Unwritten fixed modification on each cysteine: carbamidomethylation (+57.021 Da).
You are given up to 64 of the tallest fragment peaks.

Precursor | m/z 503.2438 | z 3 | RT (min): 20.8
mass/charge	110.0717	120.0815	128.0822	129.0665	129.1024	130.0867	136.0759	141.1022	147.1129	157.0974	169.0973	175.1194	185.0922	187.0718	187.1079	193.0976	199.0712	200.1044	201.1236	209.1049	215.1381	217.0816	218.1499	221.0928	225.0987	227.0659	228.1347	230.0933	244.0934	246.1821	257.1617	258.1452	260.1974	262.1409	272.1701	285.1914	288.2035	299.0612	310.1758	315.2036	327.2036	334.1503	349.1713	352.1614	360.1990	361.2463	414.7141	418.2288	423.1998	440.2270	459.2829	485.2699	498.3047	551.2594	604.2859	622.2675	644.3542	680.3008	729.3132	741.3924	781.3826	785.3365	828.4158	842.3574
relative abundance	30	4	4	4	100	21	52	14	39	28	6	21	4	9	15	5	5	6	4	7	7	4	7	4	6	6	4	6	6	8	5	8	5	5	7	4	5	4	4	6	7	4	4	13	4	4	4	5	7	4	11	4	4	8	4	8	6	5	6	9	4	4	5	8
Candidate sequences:
1. DVHAQESGADHTLK, secure
Chemical formula: C62H98N20O24
Monoisotopic mass: 1506.7063 Da
Precursor error: +2.2 ppm
Share of listed intensity explained: 44%
Neutral mass: 1506.710 Da
Residues whose order the peaks leave open: D1-H3, G8-D10
Annotation: {"110.0717": "immonium H", "129.1024": "y1-H2O", "130.0867": "y1-NH3", "147.1129": "y1", "187.1079": "a2", "244.0934": "int. GAD", "260.1974": "y2", "334.1503": "b3-H2O", "352.1614": "b3", "361.2463": "y3", "414.7141": "y8^2", "423.1998": "b4", "498.3047": "y4", "551.2594": "b5", "680.3008": "b6", "741.3924": "y7", "828.4158": "y8"}

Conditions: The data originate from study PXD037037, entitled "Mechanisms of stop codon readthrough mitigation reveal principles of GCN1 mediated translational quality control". Species listed for the study: Caenorhabditis elegans and Homo sapiens. Digestion of the proteins employed trypsin. Spectra were recorded on Q Exactive HF using HCD fragmentation.